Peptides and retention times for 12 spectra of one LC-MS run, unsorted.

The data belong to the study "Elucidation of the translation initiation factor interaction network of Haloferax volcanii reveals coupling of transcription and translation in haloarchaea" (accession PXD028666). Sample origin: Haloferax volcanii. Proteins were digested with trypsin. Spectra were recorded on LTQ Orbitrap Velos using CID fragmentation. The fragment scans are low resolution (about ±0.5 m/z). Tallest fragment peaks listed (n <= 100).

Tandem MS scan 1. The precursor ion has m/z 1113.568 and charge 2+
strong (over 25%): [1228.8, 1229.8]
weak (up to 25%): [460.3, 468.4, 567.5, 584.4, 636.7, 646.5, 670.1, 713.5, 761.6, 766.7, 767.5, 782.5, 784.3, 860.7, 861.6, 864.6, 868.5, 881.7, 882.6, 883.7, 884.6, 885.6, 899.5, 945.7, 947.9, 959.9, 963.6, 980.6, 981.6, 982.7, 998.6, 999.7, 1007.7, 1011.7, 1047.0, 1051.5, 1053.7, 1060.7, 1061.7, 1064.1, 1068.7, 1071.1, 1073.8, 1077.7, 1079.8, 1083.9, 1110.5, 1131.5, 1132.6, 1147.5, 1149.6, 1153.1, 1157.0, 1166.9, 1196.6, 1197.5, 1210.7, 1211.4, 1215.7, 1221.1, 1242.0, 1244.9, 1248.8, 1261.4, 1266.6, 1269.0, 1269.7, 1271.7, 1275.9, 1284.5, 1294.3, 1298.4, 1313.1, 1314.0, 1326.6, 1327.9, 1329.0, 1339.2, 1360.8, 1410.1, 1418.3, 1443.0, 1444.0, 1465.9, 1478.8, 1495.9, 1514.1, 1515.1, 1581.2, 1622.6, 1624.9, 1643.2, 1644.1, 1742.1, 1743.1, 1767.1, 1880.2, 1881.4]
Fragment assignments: 646.5 (y(5)), 761.6 (y(6) +D), 860.7 (y(7) +V), 959.9 (y(8) +V), 1060.7 (y(9) +T), 1228.8 (y(11) +PA), 1327.9 (y(12) +V), 1443.0 (y(13) +D), 1514.1 (y(14) +A), 1643.2 (y(15) +E), 1742.1 (y(16) +V), 584.4 (b(6)), 713.5 (b(7) +E), 899.5 (b(9) +AD), 998.6 (b(10) +V), 1465.9 (b(15)), 468.4 (b(5)-NH3), 767.5 (b(8)-NH3), 882.6 (b(9)-NH3), 980.6 (b(10)-H2O), 981.6 (b(10)-NH3), 1077.7 (b(11)-H2O), 861.6 (y(7) iso1), 883.7 (b(9)-NH3 iso1), 982.7 (b(10)-NH3 iso1), 999.7 (b(10) iso1), 1061.7 (y(9) iso1), 1229.8 (y(11) iso1), 1329.0 (y(12) iso1), 1444.0 (y(13) iso1), 1515.1 (y(14) iso1), 1644.1 (y(15) iso1), 1743.1 (y(16) iso1)
Best hit: ALNDAVEADVPATVVDWLEAK [almost certain]
tR = 132.1 min

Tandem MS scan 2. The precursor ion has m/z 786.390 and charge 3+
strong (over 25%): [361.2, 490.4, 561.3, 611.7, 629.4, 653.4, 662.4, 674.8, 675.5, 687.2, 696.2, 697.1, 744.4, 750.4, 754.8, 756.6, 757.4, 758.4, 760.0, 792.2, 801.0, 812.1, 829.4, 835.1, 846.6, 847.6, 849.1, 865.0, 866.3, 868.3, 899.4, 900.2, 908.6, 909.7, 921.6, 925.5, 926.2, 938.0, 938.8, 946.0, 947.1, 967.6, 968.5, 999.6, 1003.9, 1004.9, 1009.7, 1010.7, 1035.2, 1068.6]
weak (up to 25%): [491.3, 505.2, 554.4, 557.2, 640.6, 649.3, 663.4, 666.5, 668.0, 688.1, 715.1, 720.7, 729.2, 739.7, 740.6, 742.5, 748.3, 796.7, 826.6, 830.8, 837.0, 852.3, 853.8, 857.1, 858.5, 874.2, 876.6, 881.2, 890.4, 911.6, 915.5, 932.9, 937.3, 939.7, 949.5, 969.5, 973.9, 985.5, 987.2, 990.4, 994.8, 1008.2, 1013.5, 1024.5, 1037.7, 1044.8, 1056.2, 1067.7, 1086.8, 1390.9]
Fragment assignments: 361.2 (y(3) +GER), 490.4 (y(4) +E), 561.3 (y(5) +A), 662.4 (y(6) +T), 846.6 (y(8) +AL), 1009.7 (y(9) +Y), 1390.9 (y(13)), 696.2 (y(13)^2+), 801.0 (y(15)^2+ +PI), 865.0 (y(17)^2+ +GA), 629.4 (b(6)), 757.4 (b(8) +GA), 967.6 (b(10) +PI), 756.6 (b(15)^2+), 792.2 (b(16)^2+ +A), 899.4 (b(18)^2+ +LT), 491.3 (y(4) iso1), 663.4 (y(6) iso1), 758.4 (b(8) iso1), 1010.7 (y(9) iso1)
Best hit: VGEEDVGAPIPANVYALTAEGER [almost certain]
tR = 109.5 min

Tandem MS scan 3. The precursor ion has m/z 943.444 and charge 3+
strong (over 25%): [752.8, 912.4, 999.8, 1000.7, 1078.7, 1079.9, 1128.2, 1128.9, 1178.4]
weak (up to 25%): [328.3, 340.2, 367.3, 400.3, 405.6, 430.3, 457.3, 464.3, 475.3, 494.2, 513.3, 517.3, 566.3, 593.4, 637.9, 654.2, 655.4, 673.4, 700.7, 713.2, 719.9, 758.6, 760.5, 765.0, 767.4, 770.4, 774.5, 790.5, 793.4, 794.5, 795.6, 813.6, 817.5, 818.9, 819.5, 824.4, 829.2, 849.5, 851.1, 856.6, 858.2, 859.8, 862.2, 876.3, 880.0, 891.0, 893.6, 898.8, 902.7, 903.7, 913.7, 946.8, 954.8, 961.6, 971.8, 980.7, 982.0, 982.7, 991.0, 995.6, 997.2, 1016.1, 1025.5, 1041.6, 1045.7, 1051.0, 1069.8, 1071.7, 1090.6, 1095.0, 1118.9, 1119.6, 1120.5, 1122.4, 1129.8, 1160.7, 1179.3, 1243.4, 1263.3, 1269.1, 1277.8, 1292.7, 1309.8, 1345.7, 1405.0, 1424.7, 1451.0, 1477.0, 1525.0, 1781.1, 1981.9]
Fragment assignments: 593.4 (y(5)), 1178.4 (y(10)), 1309.8 (y(11) +M), 1424.7 (y(12) +D), 856.6 (y(15)^2+ +SAE), 999.8 (y(18)^2+ +GTK), 700.7 (y(19)^3+ +T), 1078.7 (y(20)^2+ +G), 1128.2 (y(21)^2+ +V), 752.8 (y(21)^3+), 1292.7 (y(24)^2+ +TEV), 475.3 (b(4)), 673.4 (b(6) +VV), 760.5 (b(15)^2+), 1069.8 (y(20)-H2O^2+), 328.3 (b(3)-H2O), 961.6 (a(10)), 655.4 (b(6)-H2O or y(11)^2+), 1179.3 (y(10) iso1)
Best hit: LMTEVVGTGTKSAEDMTREQASEAMR [almost certain]
tR = 74.9 min

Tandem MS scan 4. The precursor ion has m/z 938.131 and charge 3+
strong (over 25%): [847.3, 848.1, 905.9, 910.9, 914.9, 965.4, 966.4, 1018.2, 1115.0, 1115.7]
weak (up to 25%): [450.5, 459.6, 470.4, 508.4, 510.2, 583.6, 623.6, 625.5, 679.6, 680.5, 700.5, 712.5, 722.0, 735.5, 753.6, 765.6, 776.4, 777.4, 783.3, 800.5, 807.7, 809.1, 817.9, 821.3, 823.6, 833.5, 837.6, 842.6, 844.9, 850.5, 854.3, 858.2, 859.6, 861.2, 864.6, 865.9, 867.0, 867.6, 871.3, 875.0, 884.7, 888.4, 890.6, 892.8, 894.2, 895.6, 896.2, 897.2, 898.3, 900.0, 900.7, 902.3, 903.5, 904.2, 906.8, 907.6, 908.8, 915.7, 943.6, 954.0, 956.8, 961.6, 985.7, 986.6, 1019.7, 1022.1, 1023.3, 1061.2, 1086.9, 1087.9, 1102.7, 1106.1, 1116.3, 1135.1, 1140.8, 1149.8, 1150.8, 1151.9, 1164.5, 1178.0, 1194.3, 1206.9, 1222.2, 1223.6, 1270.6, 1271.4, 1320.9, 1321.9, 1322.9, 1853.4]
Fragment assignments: 508.4 (y(4)), 623.6 (y(5) +D), 807.7 (y(7) +PS), 864.6 (y(8) +G), 961.6 (y(9) +P), 1149.8 (y(11) +MG), 817.9 (y(15)^2+), 914.9 (y(17)^2+ +PP), 965.4 (y(18)^2+ +T), 1115.0 (y(21)^2+ +GEL), 1164.5 (y(22)^2+ +V), 1270.6 (y(24)^2+ +PD), 884.7 (b(9)), 985.7 (b(10) +T), 776.4 (b(15)^2+), 898.3 (b(17)^2+ +LM), 1271.4 (b(25)^2+), 848.1 (b(25)^3+), 943.6 (y(9)-H2O), 753.6 (b(8)-H2O), 823.6 (b(16)-H2O^2+), 986.6 (b(10) iso1)
Best hit: SDAPDVGELTPPNRTLMGPGPSDVHPR [almost certain]
tR = 79.0 min

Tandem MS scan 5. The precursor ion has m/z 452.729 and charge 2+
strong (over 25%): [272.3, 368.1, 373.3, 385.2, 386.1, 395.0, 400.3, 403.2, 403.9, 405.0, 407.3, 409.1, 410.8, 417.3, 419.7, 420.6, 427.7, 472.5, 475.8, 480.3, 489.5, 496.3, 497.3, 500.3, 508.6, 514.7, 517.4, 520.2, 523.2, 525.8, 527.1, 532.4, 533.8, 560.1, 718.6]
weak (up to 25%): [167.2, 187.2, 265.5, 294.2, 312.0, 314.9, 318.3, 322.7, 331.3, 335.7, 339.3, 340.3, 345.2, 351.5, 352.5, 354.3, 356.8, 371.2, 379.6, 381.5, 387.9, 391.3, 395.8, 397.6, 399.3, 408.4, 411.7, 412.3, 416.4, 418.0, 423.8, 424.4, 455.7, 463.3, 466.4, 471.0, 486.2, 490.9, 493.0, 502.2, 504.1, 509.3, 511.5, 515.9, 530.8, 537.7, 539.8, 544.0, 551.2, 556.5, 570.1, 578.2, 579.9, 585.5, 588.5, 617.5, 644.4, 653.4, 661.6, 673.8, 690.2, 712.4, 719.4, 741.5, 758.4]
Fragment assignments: 272.3 (y(2) +PR), 385.2 (y(3) +I), 532.4 (y(4) +F), 661.6 (y(5) +E), 718.6 (y(6) +G), 187.2 (b(2) +DA), 373.3 (b(4) +GE), 520.2 (b(5) +F), 712.4 (b(7)-H2O), 719.4 (y(6) iso1)
Best hit: DAGEFIPR [almost certain]
tR = 60.6 min

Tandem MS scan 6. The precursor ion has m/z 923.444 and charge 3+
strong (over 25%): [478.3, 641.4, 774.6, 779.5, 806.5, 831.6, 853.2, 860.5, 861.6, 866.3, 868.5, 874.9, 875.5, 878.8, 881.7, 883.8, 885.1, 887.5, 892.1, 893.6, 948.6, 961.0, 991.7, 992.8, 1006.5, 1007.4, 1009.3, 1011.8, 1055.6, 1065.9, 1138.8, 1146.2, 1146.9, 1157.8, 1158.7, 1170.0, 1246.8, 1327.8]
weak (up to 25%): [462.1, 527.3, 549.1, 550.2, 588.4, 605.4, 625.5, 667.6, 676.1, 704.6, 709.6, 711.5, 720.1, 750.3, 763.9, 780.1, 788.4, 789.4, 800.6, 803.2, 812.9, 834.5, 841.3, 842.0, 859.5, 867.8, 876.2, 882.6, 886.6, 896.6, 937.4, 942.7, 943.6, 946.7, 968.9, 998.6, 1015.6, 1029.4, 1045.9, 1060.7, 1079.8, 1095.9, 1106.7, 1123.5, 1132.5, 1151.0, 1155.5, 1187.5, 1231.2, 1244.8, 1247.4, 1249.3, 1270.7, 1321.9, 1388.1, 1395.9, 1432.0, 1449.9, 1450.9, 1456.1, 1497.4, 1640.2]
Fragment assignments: 478.3 (y(4)), 641.4 (y(5) +Y), 788.4 (y(6) +F), 875.5 (y(7) +S), 1006.5 (y(8) +M), 1270.7 (y(10) +TY), 806.5 (y(13)^2+ +PED), 968.9 (y(16)^2+ +PDI), 1246.8 (y(21)^2+), 831.6 (y(21)^3+), 704.6 (b(6)), 1157.8 (b(10)), 750.3 (b(13)^2+ +PED), 800.6 (b(14)^2+ +T), 1146.2 (b(19)^2+), 874.9 (b(22)^3+ +PM(+15.99)S), 789.4 (y(6) iso1)
Best hit: YIEGKLKPDIPEDTYMSFYPM(+15.99)SK [almost certain]
tR = 93.4 min

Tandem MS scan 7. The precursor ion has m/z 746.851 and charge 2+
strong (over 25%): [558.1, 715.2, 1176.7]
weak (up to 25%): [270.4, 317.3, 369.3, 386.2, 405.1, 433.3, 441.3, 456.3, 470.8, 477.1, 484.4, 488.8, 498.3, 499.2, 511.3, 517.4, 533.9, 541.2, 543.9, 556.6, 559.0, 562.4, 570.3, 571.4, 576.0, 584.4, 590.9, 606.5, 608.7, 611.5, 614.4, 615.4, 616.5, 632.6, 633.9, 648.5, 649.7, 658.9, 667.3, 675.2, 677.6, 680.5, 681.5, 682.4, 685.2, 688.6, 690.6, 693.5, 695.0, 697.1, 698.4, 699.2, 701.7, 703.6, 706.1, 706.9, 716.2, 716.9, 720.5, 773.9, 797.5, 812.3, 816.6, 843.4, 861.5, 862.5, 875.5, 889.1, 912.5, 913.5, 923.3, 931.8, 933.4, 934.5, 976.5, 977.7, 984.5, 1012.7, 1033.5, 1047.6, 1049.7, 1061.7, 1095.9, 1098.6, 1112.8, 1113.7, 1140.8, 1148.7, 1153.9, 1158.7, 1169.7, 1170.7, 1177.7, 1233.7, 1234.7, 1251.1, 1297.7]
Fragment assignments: 317.3 (y(3) +GKI), 517.4 (y(5) +AE), 632.6 (y(6) +D), 433.3 (b(3) +RM(+15.99)E), 562.4 (b(4) +E), 861.5 (b(7) +LAD), 976.5 (b(8) +D), 1047.6 (b(9) +A), 1176.7 (b(10) +E), 1233.7 (b(11) +G), 681.5 (b(12)^2+ +K), 1158.7 (b(10)-H2O), 1148.7 (a(10)), 862.5 (b(7) iso1), 977.7 (b(8) iso1), 1177.7 (b(10) iso1), 1234.7 (b(11) iso1)
Best hit: RM(+15.99)EELADDAEGKI [almost certain]
tR = 43.9 min

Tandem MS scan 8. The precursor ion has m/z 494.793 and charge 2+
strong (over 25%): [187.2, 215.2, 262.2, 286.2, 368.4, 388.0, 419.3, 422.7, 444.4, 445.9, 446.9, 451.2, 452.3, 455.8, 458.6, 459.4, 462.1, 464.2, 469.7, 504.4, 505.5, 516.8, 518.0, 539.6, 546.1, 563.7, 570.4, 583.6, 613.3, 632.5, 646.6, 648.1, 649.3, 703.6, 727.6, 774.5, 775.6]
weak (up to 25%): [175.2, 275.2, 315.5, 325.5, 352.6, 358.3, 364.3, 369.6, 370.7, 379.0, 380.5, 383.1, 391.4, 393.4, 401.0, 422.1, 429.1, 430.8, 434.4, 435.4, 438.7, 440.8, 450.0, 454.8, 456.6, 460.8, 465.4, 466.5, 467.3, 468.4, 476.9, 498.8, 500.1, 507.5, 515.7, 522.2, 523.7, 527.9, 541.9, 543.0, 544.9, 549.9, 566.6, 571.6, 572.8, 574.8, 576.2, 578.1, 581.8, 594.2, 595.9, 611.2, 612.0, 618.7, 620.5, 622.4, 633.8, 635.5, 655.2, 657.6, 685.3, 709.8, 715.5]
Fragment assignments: 175.2 (y(1) +R), 262.2 (y(2) +S), 391.4 (y(3) +E), 504.4 (y(4) +L), 632.5 (y(5) +K), 703.6 (y(6) +A), 774.5 (y(7) +A), 388.0 (y(7)^2+), 444.4 (y(8)^2+ +L), 215.2 (b(2) +TL), 286.2 (b(3) +A), 727.6 (b(7)), 468.4 (b(5)-NH3), 187.2 (a(2)), 775.6 (y(7) iso1)
Best hit: TLAAKLESR [almost certain]
tR = 28.7 min

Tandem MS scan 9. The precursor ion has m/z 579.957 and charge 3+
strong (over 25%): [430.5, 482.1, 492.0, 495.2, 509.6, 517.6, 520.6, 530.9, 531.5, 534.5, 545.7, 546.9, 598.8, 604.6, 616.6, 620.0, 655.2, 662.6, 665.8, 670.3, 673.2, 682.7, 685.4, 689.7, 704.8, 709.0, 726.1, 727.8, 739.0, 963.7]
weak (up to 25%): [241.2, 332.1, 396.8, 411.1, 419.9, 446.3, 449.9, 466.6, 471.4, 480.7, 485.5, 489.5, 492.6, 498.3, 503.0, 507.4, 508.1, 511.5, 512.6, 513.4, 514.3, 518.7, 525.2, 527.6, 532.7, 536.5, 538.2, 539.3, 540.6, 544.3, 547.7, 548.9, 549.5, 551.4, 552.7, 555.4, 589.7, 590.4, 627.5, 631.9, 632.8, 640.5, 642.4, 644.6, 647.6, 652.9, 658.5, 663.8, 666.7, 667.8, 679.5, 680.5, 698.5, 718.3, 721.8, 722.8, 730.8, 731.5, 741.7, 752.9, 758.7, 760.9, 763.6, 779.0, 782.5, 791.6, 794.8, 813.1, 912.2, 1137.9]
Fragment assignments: 430.5 (y(4)), 531.5 (y(5) +T), 662.6 (y(6) +M), 527.6 (y(9)^2+ +YDL), 489.5 (b(4)), 963.7 (b(8)), 604.6 (b(10)^2+ +LM), 655.2 (b(11)^2+ +T), 698.5 (b(12)^2+ +S), 471.4 (b(4)-H2O), 689.7 (b(12)-H2O^2+), 663.8 (y(6) iso1)
Best hit: M(+15.99)LDLPVYDLMTSPAR [almost certain]
tR = 122.7 min

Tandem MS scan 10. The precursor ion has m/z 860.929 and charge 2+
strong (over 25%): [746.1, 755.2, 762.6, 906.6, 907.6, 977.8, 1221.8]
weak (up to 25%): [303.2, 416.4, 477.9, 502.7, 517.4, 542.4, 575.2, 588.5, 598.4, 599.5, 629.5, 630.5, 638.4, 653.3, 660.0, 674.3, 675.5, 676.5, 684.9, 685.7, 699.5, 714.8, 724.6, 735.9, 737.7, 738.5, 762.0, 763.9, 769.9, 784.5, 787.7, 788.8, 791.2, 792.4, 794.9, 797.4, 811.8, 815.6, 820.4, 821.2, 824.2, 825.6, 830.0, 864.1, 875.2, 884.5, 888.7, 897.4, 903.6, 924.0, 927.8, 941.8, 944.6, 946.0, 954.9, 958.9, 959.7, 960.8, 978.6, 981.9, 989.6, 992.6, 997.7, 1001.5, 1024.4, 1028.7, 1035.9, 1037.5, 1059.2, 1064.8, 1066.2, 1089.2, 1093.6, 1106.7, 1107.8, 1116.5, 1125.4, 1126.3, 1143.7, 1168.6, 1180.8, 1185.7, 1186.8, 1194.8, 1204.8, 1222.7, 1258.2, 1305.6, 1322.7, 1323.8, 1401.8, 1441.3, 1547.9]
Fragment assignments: 303.2 (y(2) +QR), 416.4 (y(3) +L), 517.4 (y(4) +T), 588.5 (y(5) +A), 675.5 (y(6) +S), 762.6 (y(7) +S), 906.6 (y(9) +GS), 977.8 (y(10) +A), 1106.7 (y(11) +E), 1221.8 (y(12) +D), 1322.7 (y(13) +T), 755.2 (y(14)^2+ +W), 815.6 (b(7)), 959.7 (b(9) +GS), 888.7 (y(9)-H2O), 746.1 (y(14)-H2O^2+), 797.4 (b(7)-H2O), 1028.7 (b(10)-H2O), 1186.8 (b(12)-H2O), 787.7 (a(7)), 1305.6 (b(13) or y(13)-NH3), 676.5 (y(6) iso1), 907.6 (y(9) iso1), 960.8 (b(9) iso1), 978.6 (y(10) iso1), 1222.7 (y(12) iso1), 1323.8 (y(13) iso1)
Best hit: LVWTDEAGSSSATLQR [highly likely]; alternatively IVWTDEAGSSSATLQR [less likely]
tR = 69.9 min

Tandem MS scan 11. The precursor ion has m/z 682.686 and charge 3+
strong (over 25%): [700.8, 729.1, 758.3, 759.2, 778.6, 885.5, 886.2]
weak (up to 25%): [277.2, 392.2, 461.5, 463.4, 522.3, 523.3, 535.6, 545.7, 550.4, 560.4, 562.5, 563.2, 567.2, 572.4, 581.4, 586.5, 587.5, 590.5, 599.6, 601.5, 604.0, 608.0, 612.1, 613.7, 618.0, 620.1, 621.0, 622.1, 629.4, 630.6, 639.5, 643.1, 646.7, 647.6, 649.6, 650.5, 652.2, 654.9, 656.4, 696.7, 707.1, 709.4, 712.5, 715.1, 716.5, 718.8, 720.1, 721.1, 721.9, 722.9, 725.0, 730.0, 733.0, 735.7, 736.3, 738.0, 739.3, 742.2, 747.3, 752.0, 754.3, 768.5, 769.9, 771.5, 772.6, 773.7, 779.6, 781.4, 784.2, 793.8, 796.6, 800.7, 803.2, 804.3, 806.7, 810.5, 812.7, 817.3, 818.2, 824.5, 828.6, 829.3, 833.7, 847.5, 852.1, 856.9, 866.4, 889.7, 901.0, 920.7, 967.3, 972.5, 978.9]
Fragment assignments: 586.5 (y(10)^2+), 643.1 (y(11)^2+ +L), 729.1 (y(13)^2+ +GD), 778.6 (y(14)^2+ +V), 885.5 (y(16)^2+ +DV), 277.2 (b(2) +LY), 392.2 (b(3) +D), 629.4 (b(6)-H2O)
Best hit: LYDVVGDLEPERESVVAR [almost certain]
tR = 88.1 min

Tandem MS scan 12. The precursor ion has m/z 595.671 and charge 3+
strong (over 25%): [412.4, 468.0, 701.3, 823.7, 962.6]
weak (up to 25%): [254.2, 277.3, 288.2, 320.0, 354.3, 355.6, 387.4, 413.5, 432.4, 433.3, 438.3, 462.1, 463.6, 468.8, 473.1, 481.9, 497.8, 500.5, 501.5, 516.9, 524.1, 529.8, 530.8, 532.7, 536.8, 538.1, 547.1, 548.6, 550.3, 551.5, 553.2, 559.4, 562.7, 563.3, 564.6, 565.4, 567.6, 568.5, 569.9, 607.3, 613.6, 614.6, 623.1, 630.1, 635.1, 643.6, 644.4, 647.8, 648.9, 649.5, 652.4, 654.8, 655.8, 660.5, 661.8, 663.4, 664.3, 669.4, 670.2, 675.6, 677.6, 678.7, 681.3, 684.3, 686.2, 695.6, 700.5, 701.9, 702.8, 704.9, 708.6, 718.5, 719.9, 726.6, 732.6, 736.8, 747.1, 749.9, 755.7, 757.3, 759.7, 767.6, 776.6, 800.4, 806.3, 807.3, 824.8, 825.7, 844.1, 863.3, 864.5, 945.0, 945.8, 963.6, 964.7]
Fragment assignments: 288.2 (y(2) +LR), 387.4 (y(3) +V), 500.5 (y(4) +I), 613.6 (y(5) +L), 726.6 (y(6) +L), 823.7 (y(7) +P), 412.4 (y(7)^2+), 354.3 (b(5)), 863.3 (b(10)), 962.6 (b(11) +V), 481.9 (b(11)^2+), 643.6 (b(14)^2+ +PLL), 806.3 (b(17)^2+ or b(9)), 501.5 (y(4) iso1), 614.6 (y(5) iso1), 824.8 (y(7) iso1), 864.5 (b(10) iso1), 963.6 (b(11) iso1)
Best hit: AGAGPHGEEGVPLLIVLR [almost certain]
tR = 109.3 min